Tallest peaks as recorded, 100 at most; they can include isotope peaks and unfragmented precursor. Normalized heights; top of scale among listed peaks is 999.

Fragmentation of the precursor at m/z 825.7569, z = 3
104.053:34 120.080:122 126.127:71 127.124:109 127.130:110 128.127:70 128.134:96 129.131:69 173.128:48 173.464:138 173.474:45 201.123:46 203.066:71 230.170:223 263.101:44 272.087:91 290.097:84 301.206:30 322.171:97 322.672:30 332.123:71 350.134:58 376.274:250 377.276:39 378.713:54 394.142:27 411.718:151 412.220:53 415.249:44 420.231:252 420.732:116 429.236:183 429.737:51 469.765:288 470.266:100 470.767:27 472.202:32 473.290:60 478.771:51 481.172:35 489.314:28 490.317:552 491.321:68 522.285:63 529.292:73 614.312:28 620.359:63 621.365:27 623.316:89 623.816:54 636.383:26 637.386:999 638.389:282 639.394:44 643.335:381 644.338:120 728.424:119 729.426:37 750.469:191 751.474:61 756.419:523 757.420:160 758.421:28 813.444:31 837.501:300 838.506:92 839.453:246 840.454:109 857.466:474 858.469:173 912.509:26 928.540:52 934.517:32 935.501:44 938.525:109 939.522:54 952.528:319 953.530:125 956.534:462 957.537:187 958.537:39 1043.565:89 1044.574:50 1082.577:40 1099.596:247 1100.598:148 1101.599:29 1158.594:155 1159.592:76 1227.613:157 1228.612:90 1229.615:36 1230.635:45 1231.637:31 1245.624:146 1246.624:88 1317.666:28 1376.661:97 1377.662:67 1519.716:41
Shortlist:
1. (+229.16)-ANNNITVSDSMFDSLFNK(+229.16): 0.99
PTMs: a TMT 6/10/11-plex tag on the N-terminus and a TMT 6/10/11-plex tag on K18
Mass error: -1.2 ppm
Intensity explained: 83%
Bond coverage: 17 of 17
Protein match: Histone H1 (CTHT_0017090, G0S2F9)
Location: 76-93
Species: Chaetomium thermophilum
Neutral mass: 2474.249 Da
Stretches of unproven order: none
Ion assignments: 104.053 immonium M, 120.080 immonium F, 126.127 reporter, 127.124 reporter, 127.130 reporter, 128.127 reporter, 128.134 reporter, 129.131 reporter, 173.128 internal TV-CO, 201.123 internal TV, 203.066 internal SD, 230.170 cleaved tag, 263.101 internal FD, 272.087 internal SDS-H2O, 290.097 internal SDS, 301.206 b1+, 332.123 internal FDS-H2O, 350.134 internal FDS, 376.274 y1+, 377.276 y1+ 13C, 394.142 internal MFD, 415.249 b2+, 473.290 y2-NH3+, 481.172 internal DSMF, 490.317 y2+, 491.321 y2+ 13C, 529.292 b3+, 620.359 y3-NH3+, 621.365 y3-NH3+ 13C, 637.386 y3+, 638.389 y3+ 13C, 639.394 y3+ 13C2, 643.335 b4+, 644.338 b4+ 13C, 728.424 a5+, 729.426 a5+ 13C, 750.469 y4+, 751.474 y4+ 13C, 756.419 b5+, 757.420 b5+ 13C, 758.421 b5+ 13C2, 837.501 y5+, 838.506 y5+ 13C, 839.453 b6-H2O+, 840.454 b6-H2O+ 13C, 857.466 b6+, 858.469 b6+ 13C, 928.540 a7+, 934.517 y6-H2O+, 935.501 y6-NH3+, 938.525 b7-H2O+, 939.522 b7-H2O+ 13C, 952.528 y6+, 953.530 y6+ 13C, 956.534 b7+, 957.537 b7+ 13C, 958.537 b7+ 13C2, 1043.565 b8+, 1044.574 b8+ 13C, 1082.577 y7-NH3+, 1099.596 y7+, 1100.598 y7+ 13C, 1101.599 y7+ 13C2, 1158.594 b9+, 1159.592 b9+ 13C, 1227.613 b10-H2O+, 1228.612 b10-H2O+ 13C, 1229.615 b10-H2O+ 13C2, 1230.635 y8+, 1231.637 y8+ 13C, 1245.624 b10+, 1246.624 b10+ 13C, 1317.666 y9+, 1376.661 b11+, 1377.662 b11+ 13C, 1519.716 y11+

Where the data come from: The material is from Thermochaetoides thermophila. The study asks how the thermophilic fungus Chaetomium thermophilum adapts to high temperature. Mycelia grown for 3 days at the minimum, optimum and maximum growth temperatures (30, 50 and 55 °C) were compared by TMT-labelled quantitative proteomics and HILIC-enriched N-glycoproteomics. Sample details: strain: CGMCC 3.17990; material: mycelium; medium: CCM medium; time: 3 days growth; temperature: 30, 50 and 55 °C mixed in one TMT set; fraction: 11. The digesting enzyme was trypsin. Note that the data were acquired on Q Exactive Plus with HCD fragmentation.